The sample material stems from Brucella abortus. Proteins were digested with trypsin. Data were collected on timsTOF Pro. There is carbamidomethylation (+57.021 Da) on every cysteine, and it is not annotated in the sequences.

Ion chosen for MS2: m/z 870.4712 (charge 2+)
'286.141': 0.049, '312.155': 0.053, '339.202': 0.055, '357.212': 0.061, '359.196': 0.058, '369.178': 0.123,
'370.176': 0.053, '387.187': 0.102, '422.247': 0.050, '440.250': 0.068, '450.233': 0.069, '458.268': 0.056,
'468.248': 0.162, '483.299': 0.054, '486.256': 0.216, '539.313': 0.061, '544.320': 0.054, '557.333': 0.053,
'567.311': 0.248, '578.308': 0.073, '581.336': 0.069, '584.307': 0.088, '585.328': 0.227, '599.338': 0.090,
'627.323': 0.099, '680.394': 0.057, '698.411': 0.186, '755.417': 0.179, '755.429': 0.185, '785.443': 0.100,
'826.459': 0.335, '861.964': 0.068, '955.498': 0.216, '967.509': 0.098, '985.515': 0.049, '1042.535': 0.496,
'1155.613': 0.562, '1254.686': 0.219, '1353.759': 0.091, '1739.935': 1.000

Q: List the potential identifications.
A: EVGTVVISEAPGGLHFK (prob. 99%)

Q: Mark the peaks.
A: {"286.14": "b3", "357.21": "int VGTV", "369.18": "b4-H2O", "387.19": "b4", "468.25": "b5-H2O", "486.26": "b5", "544.32": "y4", "557.33": "a6", "567.31": "b6-H2O", "578.31": "y11^2", "585.33": "b6", "680.39": "b7-H2O", "698.41": "b7", "755.42": "y7", "785.44": "b8", "826.46": "y8", "861.96": "p-NH3^2", "955.50": "y9", "967.51": "b10-H2O", "985.52": "b10", "1042.54": "y10", "1155.61": "y11", "1254.69": "y12", "1353.76": "y13", "1739.94": "p"}